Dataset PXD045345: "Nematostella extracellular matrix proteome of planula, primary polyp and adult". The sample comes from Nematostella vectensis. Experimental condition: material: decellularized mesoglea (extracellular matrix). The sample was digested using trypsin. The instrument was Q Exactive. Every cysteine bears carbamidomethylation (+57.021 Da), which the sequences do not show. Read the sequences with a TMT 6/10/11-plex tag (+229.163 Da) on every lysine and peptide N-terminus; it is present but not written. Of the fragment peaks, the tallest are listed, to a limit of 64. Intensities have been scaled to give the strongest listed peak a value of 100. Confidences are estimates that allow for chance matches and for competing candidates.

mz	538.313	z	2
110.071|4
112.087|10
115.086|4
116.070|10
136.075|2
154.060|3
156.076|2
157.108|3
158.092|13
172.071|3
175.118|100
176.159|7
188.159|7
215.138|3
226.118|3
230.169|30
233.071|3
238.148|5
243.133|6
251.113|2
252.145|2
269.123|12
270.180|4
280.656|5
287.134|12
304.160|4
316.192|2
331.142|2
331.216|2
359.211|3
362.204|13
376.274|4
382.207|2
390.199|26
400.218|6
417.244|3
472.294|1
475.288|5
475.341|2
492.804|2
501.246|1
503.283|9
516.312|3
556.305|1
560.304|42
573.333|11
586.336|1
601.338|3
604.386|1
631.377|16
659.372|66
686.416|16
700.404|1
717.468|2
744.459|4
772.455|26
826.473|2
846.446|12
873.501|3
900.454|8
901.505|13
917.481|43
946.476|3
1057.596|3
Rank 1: CIGVIER (prob. 0.99)
Modified residues: only the fixed ones
Molecular formula: C43[13C]4H83N12[15N]O13S
Monoisotopic mass: 1074.6059 Da
Explained intensity: 72%
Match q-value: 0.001
Species: Nematostella vectensis
Observed mass: 1074.611 Da
Order not fixed by the main ion series: none
Assignments: 175.12 [y1+ +R], 304.16 [y2+ +E], 417.24 [y3+ +I], 516.31 [y4+ +V], 573.33 [y5+ +G], 686.42 [y6+ +I], 390.20 [b1+ +C], 503.28 [b2+ +I], 560.30 [b3+ +G], 659.37 [b4+ +V], 772.46 [b5+ +I], 901.51 [b6+ +E], 157.11 [y1-H2O+], 158.09 [y1-NH3+], 287.13 [y2-NH3+], 400.22 [y3-NH3+], 556.31 [y5-NH3+], 362.20 [a1+], 475.29 [a2+], 631.38 [a4+], 744.46 [a5+], 873.50 [a6+], 215.14 [int(IE-CO)], 243.13 [int(IE)], 270.18 [int(IGV)], 112.09 [imm R-NH3], 230.17 [whole tag]